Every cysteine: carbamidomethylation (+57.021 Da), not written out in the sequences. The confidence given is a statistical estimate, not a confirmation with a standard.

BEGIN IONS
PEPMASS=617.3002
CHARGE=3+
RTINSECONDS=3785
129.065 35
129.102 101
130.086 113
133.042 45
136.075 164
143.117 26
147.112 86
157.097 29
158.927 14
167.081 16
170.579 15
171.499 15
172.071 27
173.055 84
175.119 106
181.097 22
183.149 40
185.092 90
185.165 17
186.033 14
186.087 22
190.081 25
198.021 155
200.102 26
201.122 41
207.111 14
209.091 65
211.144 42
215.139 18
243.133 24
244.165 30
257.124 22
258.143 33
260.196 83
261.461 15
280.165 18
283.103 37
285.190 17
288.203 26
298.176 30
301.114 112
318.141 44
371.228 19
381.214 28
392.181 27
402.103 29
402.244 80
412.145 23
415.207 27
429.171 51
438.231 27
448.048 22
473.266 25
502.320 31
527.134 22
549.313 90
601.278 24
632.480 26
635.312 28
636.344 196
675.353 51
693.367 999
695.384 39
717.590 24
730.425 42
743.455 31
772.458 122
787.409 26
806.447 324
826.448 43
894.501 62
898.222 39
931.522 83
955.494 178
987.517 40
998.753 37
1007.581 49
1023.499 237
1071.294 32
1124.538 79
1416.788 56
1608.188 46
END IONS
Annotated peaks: 175.119 = y1, 288.203 = y2, 402.244 = y3, 549.313 = y4, 636.344 = y5, 693.367 = y6, 806.447 = y7, 1023.499 = y9, 1124.538 = y10, 173.055 = b2, 301.114 = b3, 429.171 = b4, 675.353 = y6-H2O, 283.103 = b3-H2O, 412.145 = b4-NH3, 157.097 = PS-CO internal, 167.081 = PS-H2O internal, 185.092 = PS internal, 186.087 = GQ internal, 201.122 = SL internal, 215.139 = LT internal, 257.124 = QQ internal, 258.143 = IGS internal, 280.165 = PSL-H2O internal, 298.176 = PSL internal, 133.042 = Imm-C(cam)
Suggested sequence: DGQQPSLTGCIGSFNIR [99%]
Intensity explained: 53%; Measured neutral mass: 1848.879 Da; Order not shown by the fragments: D1-G2, P5-L7, G9-C10

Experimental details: The biological source of the sample is Schistosoma mansoni. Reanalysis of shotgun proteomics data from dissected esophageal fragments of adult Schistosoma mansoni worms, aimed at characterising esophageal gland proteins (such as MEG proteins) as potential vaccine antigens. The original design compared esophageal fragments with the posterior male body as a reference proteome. Sample conditions: material: esophageal fragment of adult worm; time: adult, 45 days after mouse infection. Protein digestion was performed with trypsin. Mass spectrometer used: Q Exactive HF.